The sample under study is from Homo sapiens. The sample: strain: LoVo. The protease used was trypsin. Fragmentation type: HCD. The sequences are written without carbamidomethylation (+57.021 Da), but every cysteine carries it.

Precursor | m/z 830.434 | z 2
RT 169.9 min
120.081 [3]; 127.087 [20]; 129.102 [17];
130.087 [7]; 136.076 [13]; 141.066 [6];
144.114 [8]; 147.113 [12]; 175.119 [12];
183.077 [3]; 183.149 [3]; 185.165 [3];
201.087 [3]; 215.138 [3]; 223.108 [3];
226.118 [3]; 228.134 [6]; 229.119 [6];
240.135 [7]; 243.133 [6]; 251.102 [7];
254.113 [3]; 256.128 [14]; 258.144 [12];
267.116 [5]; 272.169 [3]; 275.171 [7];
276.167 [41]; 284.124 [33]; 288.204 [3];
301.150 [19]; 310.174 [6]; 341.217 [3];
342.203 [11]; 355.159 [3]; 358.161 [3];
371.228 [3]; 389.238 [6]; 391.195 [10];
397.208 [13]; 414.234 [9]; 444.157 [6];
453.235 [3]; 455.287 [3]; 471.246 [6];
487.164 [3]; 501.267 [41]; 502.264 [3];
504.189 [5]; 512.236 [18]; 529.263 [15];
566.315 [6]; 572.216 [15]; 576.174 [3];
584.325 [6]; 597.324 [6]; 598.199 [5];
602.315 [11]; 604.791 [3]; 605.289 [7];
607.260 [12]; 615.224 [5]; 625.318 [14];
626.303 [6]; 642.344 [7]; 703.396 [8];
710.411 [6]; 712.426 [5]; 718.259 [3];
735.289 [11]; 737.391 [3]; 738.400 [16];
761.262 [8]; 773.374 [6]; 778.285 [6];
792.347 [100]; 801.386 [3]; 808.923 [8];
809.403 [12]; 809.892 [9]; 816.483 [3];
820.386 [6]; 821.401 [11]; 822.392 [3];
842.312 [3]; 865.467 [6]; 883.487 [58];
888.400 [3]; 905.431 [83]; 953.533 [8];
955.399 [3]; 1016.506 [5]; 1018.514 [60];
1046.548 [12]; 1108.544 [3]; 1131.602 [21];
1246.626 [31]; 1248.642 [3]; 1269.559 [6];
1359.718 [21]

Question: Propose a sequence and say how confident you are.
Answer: (carb)-KEIDLLLGQTDDTR
Probability correct: 98%
Close rivals: none found

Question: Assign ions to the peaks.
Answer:
m/z 144.114: a1+
m/z 175.119: y1+
m/z 215.138: internal-EI-CO
m/z 229.119: internal-ID
m/z 243.133: internal-EI
m/z 276.167: y2+
m/z 284.124: b2-NH3+
m/z 301.150: b2+
m/z 342.203: internal-IDL
m/z 358.161: internal-EID
m/z 391.195: y3+
m/z 397.208: b3-NH3+
m/z 414.234: b3+
m/z 455.287: internal-IDLL
m/z 471.246: internal-EIDL
m/z 501.267: a4+
m/z 512.236: b4-NH3+
m/z 529.263: b4+
m/z 607.260: y5+
m/z 625.318: b5-NH3+
m/z 642.344: b5+
m/z 738.400: b6-NH3+
m/z 792.347: y7+
m/z 888.400: y8-NH3+
m/z 905.431: y8+
m/z 1018.514: y9+
m/z 1131.602: y10+
m/z 1246.626: y11+
m/z 1359.718: y12+

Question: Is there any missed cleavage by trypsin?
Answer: Yes, 1; the enzyme did not cut after K1.

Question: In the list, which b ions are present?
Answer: b2, b3, b4 and b5.